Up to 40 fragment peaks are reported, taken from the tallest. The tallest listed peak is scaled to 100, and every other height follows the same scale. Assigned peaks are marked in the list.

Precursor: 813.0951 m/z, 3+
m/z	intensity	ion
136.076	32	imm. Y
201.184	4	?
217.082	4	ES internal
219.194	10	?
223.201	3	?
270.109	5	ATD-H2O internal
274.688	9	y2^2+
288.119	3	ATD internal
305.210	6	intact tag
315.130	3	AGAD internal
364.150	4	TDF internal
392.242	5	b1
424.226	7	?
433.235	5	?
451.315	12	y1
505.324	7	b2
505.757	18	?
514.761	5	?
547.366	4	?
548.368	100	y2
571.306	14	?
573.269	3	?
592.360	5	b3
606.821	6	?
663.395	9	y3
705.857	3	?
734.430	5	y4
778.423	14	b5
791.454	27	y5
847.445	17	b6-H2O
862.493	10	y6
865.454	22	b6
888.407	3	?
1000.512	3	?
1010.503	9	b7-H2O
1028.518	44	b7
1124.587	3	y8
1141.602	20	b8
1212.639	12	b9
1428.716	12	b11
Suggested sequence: [iTRAQ8plex]-SLSGESYLATDFAGADPK[iTRAQ8plex]
Probability correct: 99%
Next best: -
Modifications: an iTRAQ 8-plex tag on the N-terminus and an iTRAQ 8-plex tag on K18 | Monoisotopic mass: 2436.2634 Da | Backbone bonds with an ion: 16 of 17 | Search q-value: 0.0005 | Species: Phaeodactylum tricornutum | Order taken from the database: G4-E5

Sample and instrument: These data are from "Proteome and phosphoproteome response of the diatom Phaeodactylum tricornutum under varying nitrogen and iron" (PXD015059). The specimen is from Phaeodactylum tricornutum. The diatom Phaeodactylum tricornutum was grown under varying iron levels over a diel cycle, or under short-term nitrogen changes with different nitrogen sources. The proteome and phosphoproteome were profiled with iTRAQ labelling to find phosphorylation changes tied to nutrient status. Sample details: material: cells. Peptides were produced with trypsin as the protease. Instrument | LTQ Orbitrap Velos.